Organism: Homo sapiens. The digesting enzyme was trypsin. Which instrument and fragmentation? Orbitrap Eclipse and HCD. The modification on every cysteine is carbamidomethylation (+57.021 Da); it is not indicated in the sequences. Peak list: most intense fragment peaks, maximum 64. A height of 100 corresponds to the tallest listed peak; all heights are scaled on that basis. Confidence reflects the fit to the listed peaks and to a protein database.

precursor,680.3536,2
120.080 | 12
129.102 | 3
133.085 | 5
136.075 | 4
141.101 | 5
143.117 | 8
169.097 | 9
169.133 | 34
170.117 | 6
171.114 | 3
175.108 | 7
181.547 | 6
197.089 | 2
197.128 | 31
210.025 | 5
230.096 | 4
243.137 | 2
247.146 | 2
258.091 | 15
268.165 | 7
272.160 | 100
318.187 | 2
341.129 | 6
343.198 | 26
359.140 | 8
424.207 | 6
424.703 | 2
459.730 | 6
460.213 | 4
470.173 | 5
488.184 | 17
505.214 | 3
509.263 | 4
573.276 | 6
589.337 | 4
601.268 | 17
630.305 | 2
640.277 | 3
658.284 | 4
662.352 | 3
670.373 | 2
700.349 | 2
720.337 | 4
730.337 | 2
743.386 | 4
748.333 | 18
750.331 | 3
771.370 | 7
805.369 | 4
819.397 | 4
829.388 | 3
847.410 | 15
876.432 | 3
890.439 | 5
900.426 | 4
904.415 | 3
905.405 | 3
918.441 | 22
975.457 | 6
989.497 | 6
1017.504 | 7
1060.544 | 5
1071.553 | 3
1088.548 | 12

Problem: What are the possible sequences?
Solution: GLPCTELFVAPVG - 99%

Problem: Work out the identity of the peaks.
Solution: imm(F) 120.080, int AP-CO 141.101, a2+ 143.117, int AP 169.097, int PV-CO 169.133, b2+ 171.114, y2+ 175.108, int PV 197.128, int PC-CO 230.096, int EL 243.137, int FV 247.146, int PC 258.091, b3+ 268.165, y3+ 272.160, int PCT-H2O 341.129, y4+ 343.198, int PCT 359.140, int PCTE 488.184, y6+ 589.337, int PCTEL 601.268, b6-H2O+ 640.277, b6+ 658.284, int PCTELF 748.333, b7+ 771.370, b8-H2O+ 900.426, b8+ 918.441, b9+ 1017.504, b10+ 1088.548